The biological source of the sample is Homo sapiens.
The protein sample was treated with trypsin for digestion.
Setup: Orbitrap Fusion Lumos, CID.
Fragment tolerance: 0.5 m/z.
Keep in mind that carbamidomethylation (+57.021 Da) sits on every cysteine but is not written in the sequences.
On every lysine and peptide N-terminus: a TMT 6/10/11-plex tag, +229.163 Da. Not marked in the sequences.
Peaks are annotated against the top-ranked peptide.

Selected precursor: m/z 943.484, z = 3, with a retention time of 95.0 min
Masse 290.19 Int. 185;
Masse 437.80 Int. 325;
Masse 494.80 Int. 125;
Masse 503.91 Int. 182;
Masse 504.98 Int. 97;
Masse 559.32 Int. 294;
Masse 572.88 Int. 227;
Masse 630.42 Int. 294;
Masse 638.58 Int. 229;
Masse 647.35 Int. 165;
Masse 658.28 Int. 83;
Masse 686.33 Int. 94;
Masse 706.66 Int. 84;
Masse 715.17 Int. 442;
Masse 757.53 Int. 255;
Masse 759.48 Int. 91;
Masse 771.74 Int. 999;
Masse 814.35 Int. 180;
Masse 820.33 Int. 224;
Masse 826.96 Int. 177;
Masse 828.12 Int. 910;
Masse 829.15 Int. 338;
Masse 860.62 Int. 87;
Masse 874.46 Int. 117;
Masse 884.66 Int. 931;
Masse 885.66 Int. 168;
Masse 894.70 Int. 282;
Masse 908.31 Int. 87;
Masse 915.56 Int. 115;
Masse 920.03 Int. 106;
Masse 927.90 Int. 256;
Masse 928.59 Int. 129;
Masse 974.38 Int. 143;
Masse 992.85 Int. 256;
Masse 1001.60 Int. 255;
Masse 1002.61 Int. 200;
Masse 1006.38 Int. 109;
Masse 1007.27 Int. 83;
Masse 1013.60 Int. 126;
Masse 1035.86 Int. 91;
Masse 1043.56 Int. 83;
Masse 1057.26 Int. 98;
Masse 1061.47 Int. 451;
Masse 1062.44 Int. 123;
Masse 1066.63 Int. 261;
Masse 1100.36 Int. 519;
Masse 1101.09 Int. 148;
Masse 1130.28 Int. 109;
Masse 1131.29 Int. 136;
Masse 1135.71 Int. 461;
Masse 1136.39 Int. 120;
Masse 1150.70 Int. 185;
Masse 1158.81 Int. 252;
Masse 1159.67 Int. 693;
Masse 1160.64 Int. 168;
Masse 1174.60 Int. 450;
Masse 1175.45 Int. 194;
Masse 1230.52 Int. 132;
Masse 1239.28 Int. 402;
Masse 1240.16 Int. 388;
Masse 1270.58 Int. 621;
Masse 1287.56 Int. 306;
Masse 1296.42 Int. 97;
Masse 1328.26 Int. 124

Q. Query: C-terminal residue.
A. Arginine, written R.

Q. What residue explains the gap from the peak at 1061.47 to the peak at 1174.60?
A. The separation is 113.13, consistent with leucine or isoleucine (L/I) at residue mass 113.08.

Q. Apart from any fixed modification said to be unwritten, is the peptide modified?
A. No.

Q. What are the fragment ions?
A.
290.19  y2 +DR
559.32  y5 +PGD
974.38  y9
1061.47  y10 +S
1174.60  y11 +I
1287.56  y12 +I
759.48  b4
874.46  b5 +D
437.80  b5++
715.17  b10++
771.74  b11++ +L
828.12  b12++ +I
884.66  b13++ +I
1135.71  b18++
1270.58  b21++ +PGD
630.42  b3 or y6
1035.86  b16++ or y19++
1100.36  b17++ or y20++
1062.44  y10 isotope
1175.45  y11 isotope

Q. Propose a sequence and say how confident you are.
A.
* RFPEDLAQQNLIISNTEAPGDDR 99%

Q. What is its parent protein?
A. Desmocollin-3 (DSC3, Q14574), residues 722 to 744.

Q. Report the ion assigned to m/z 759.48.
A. Peak m/z 759.48 -> b4: the first 4 residues (RFPE), charge 1+.